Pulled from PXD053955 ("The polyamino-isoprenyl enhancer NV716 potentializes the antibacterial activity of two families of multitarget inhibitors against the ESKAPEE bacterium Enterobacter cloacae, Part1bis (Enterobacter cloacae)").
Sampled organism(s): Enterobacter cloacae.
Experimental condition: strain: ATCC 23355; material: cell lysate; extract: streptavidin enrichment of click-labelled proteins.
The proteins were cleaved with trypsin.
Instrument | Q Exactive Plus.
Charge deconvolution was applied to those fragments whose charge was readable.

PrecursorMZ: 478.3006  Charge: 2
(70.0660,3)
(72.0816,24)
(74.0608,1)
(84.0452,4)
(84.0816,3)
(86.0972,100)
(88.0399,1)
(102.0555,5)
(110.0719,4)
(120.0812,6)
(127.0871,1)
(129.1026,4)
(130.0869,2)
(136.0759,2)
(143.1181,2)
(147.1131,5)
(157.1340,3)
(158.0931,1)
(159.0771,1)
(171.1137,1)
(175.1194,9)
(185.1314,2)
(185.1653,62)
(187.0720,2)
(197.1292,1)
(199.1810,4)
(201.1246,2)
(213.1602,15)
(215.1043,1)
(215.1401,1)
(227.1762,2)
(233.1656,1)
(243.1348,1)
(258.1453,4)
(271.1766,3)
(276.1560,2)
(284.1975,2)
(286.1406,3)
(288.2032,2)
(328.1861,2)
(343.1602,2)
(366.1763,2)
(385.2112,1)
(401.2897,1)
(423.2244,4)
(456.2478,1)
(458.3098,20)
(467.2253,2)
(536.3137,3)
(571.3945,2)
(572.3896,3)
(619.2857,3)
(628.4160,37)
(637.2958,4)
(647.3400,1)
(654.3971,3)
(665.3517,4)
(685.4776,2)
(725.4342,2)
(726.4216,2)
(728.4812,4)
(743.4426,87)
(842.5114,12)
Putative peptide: LVDGIGILR
Confidence in the match: high
Alternative assignments: n/a
Modified residues: none
Chemical formula: C43H78N12O12
Calculated monoisotopic mass: 954.5862 Da
Bond coverage: 8 of 8
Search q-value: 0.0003
Order not shown by the fragments: none
Fragment annotation: y1 +R at 175.1194 | y2 +L at 288.2032 | y3 +I at 401.2897 | y4 +G at 458.3098 | y5 +I at 571.3945 | y6 +G at 628.4160 | y7 +D at 743.4426 | y8 +V at 842.5114 | b2 +LV at 213.1602 | b3 +D at 328.1861 | b4 +G at 385.2112 | y1-NH3 at 158.0931 | y2-NH3 at 271.1766 | y7-H2O at 725.4342 | y7-NH3 at 726.4216 | a2 at 185.1653 | internal-GI-CO at 143.1181 | internal-GI at 171.1137 | internal-IL-CO at 199.1810 | internal-VD at 215.1043 | internal-IL at 227.1762 | internal-IGI at 284.1975 | internal-DGI at 286.1406 | internal-DGIG at 343.1602 | imm. V at 72.0816 | imm. L/I at 86.0972 | imm. D at 88.0399